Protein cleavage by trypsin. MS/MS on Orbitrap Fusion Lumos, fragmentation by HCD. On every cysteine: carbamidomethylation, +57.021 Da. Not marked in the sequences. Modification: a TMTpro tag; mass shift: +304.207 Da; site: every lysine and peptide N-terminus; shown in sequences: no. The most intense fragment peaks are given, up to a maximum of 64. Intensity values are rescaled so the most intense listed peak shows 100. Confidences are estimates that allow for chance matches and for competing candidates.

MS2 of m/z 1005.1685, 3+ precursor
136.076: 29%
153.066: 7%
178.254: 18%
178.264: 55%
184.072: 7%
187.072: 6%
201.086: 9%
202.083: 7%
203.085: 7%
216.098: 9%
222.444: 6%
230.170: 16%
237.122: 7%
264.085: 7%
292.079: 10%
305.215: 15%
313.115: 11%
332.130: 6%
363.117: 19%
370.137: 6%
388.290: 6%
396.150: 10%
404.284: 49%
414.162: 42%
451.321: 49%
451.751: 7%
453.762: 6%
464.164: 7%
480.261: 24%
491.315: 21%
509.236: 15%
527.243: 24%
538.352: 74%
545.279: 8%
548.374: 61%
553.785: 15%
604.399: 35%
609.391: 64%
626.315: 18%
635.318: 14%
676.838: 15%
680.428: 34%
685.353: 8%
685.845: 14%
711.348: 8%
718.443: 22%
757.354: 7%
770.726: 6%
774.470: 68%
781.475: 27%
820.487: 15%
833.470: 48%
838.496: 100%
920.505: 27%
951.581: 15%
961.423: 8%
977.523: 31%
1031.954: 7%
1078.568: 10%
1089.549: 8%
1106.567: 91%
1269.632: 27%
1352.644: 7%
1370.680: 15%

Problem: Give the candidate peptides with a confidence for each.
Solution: VSINDSGEYTCMAENSIGTAASK - confident, 99%

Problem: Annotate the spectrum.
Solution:
838.496	y6
1106.567	b8
538.352	y2
609.391	y3
451.321	y1
404.284	b1
833.470	b5
604.399	b3
680.428	y4
977.523	b7
136.076	Imm-Y
781.475	y5
1269.632	b9
920.505	b6
718.443	b4
491.315	b2
363.117	internal-CMA
305.215	whole tag
951.581	y7
1370.680	b10
820.487	y6-H2O
1078.568	a8
292.079	internal-CM
201.086	internal-AE
1089.549	b8-NH3
264.085	internal-CM-CO
203.085	internal-MA
202.083	internal-NS
464.164	internal-TCMA
184.072	internal-NS-H2O
332.130	internal-MAE
187.072	internal-GE

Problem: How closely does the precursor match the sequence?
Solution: The calculated value is m/z 1005.1628, and the resulting error is +5.7 ppm.

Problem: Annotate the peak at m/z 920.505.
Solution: The peak at m/z 920.505 is the ion b6, which here means the first 6 residues (VSINDS), charge 1+.

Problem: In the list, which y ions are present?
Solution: y1, y2, y3, y4, y5, y6 and y7.

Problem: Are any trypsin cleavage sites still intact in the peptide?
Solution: None present.